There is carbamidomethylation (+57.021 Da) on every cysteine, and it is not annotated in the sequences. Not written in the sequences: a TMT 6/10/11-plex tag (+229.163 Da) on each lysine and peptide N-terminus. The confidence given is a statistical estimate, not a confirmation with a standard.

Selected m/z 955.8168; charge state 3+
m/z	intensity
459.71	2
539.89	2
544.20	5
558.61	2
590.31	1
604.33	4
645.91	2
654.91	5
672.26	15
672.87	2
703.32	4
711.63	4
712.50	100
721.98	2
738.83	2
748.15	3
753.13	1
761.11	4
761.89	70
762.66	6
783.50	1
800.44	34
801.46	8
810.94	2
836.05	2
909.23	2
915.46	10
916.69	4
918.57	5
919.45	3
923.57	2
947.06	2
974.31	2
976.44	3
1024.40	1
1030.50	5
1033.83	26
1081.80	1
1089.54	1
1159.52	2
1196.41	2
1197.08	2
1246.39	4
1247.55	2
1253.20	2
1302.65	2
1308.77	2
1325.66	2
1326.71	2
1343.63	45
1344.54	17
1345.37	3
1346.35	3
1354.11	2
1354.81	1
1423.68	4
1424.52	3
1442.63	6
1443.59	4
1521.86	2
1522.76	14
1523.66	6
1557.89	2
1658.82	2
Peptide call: TKMVCETDVPSEDDPTQLVSR
ID confidence: almost certain, 99%
PTMs: only the fixed ones | Elemental formula: C114[13C]8H203N29[15N]2O43S2 | Theoretical neutral mass: 2864.4302 Da | Matched intensity: 80% | Bond coverage: 11 of 20 | Source protein: DNA-directed RNA polymerase II subunit RPB1 (RPO21, P04050) | Neutral mass: 2864.429 Da
What each peak is:
  703.32 y6
  800.44 y7
  915.46 y8
  1030.50 y9
  1159.52 y10
  1343.63 y12
  672.26 y12++
  1442.63 y13
  918.57 b4
  604.33 b6++
  1308.77 b7
  654.91 b7++
  1423.68 b8
  712.50 b8++
  1522.76 b9
  761.89 b9++
  976.44 b13++
  1033.83 b14++
  1253.20 b18++
  919.45 b4 13C
  1344.54 y12 13C
  1424.52 b8 13C
  1443.59 y13 13C
  1523.66 b9 13C

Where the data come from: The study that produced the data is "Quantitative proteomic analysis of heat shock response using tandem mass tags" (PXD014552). Species of origin: Saccharomyces cerevisiae. Sample details: run type: fraction series; method: TMT 2-plex, multinotch SPS-MS3, Orbitrap Fusion; fraction: super-fraction 11. Fragment masses are of low resolution, good to about 0.5 m/z.